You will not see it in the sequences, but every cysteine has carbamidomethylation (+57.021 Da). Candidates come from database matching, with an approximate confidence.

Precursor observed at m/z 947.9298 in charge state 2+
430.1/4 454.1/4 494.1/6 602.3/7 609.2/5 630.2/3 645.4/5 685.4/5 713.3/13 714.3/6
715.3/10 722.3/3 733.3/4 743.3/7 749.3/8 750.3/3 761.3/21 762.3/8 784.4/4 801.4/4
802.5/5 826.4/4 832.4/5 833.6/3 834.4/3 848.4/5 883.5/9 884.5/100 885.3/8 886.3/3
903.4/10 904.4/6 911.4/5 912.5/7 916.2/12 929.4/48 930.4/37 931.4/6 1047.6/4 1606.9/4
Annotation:
749.3  y6
848.4  y7 +V
713.3  y12^2+
826.4  y14^2+ +NI
912.5  y16^2+ +GD
1047.6  b10
801.4  b15^2+
903.4  y16-H2O^2+
454.1  b5-NH3
750.3  y6 M+1
Assignment: AGDNINEFADVPDDKM(ox)K, 99%
PTMs: oxidation on M16
Elemental formula: C79H123N21O31S
Calculated mass: 1893.8415 Da
Error: +1.9 ppm
Share of listed intensity explained: 15%
Bond coverage: 6 of 16
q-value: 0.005
Protein match: Aminopeptidase (HNR31_000594, A0A7V9Z4D5)
Species: Thermaerobacillus caldiproteolyticus
Neutral mass: 1893.845 Da
Stretches of unproven order: G2-D3, N4-I5, N6-D10, P12-K15, M16-K17

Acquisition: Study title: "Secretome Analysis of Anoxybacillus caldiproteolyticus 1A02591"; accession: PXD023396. The sample was taken from Thermaerobacillus caldiproteolyticus. Conditions of this sample: strain: 1A02591; material: culture supernatant (secretome); medium: casein medium (0.3% casein, 0.2% yeast extract, artificial seawater, pH 7.5); time: 12 h growth at 55°C; extract: TCA/acetone precipitated proteins, trypsin digest; genome: JAEILW000000000. The protease used was trypsin. The instrument in this experiment was LTQ Orbitrap Elite; ions were fragmented by CID. Fragment m/z values are accurate only to about 0.5.